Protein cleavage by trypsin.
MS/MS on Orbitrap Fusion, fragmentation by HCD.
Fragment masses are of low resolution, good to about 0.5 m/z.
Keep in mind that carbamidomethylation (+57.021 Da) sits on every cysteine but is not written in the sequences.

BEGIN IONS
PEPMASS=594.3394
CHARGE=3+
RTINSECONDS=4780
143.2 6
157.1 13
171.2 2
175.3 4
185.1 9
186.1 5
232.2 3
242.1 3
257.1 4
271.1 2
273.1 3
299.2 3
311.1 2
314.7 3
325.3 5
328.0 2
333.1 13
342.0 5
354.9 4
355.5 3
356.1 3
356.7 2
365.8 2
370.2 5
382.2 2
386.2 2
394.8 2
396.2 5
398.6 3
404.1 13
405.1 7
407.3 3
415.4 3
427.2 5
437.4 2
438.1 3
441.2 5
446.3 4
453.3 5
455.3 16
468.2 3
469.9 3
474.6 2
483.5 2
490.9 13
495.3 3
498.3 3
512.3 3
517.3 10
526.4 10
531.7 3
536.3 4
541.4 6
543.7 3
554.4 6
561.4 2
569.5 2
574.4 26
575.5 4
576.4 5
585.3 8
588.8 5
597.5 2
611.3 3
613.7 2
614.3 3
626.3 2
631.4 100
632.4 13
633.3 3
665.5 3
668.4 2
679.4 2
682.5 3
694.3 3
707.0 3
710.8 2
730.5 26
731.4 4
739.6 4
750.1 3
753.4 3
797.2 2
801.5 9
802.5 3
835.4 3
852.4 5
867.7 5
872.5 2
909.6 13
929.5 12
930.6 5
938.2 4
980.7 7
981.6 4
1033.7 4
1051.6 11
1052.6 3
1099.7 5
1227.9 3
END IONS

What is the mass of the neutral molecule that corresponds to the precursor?
The calculation (m/z − 1.00728) × 3 returns 1779.996 Da.

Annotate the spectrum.
y2 +GR 232.2
y3 +T 333.1
y4 +A 404.1
y5 +L 517.3
y6 +G 574.4
y7 +G 631.4
y8 +V 730.5
y9 +A 801.5
y10 +A 872.5
y11 +G 929.5
y13 +GL 1099.7
b2 +AL 185.1
b3 +G 242.1
b4 +G 299.2
b5 +A 370.2
b7 +AL 554.4
b8 +G 611.3
b11 +AGL 852.4
b12 +G 909.6
b12++ 455.3
b13++ +A 490.9
b14 +A 1051.6
y4-H2O 386.2
b7-H2O 536.3
a2 or y1-H2O 157.1
b14++ or a7 526.4
y6 M+1 575.5
y7 M+1 632.4
y8 M+1 731.4
y9 M+1 802.5
y11 M+1 930.6
b14 M+1 1052.6

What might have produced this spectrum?
ALGGAALGAGLGAAVGGLATGR
Reliability: confident, 99%

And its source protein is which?
Glycine zipper domain-containing protein (KEC54_04725, A0AAX3WHR9), residues 27 to 48.

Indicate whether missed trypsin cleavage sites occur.
Zero.